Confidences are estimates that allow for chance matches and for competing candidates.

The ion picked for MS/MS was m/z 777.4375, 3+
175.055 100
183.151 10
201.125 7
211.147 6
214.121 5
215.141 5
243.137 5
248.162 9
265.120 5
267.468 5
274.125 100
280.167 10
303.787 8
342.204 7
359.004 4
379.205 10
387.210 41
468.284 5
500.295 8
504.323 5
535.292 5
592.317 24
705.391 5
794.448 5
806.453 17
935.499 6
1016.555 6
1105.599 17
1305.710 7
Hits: none found
Neutral mass: 2329.291 Da

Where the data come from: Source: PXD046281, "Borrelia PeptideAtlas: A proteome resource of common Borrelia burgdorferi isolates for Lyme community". The biological material was derived from Borreliella burgdorferi. Experimental condition: strain: B31; time: stationary phase; method: Q Exactive.